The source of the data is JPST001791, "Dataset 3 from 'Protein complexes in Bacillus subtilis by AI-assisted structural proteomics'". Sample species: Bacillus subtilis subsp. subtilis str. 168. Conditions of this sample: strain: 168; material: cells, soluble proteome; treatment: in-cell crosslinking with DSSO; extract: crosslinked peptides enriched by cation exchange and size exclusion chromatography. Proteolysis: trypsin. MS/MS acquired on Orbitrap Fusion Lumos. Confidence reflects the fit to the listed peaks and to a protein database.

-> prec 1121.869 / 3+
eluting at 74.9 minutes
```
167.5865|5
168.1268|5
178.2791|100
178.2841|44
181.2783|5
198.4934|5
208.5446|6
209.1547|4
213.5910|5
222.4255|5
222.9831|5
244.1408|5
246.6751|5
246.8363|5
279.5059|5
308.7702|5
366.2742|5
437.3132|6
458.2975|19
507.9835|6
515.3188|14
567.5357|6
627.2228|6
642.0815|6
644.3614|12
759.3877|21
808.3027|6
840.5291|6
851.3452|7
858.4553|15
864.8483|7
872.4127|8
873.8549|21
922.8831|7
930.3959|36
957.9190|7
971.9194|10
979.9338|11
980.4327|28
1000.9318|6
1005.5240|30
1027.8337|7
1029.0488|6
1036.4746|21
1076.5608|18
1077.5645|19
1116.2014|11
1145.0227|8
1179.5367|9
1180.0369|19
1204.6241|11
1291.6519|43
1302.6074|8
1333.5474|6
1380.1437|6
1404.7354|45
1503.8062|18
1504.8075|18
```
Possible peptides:
#1 SAIANAEHNYEM(+15.99)DANNLVVSQAFVDEGPTLK - strong
PTMs: oxidation on M12 | Elemental formula: C144H223N39O52S | Monoisotopic mass: 3362.5725 Da | Share of listed intensity explained: 28% | Bond coverage: 9 of 30 | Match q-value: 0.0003 | Protein: Large ribosomal subunit protein uL22 (rplV, A0AAX3RSH9) | Taxon: Bacillus subtilis | Precursor neutral mass: 3362.585 Da | Residues whose order the peaks leave open: S1-V19, P28-K31
Interpreted peaks:
m/z 458.2975: y4
m/z 515.3188: y5
m/z 644.3614: y6
m/z 759.3877: y7
m/z 858.4553: y8
m/z 1005.5240: y9
m/z 1076.5608: y10
m/z 1077.5645: y10 13C
m/z 1180.0369: b22²⁺
m/z 1204.6241: y11
m/z 1291.6519: y12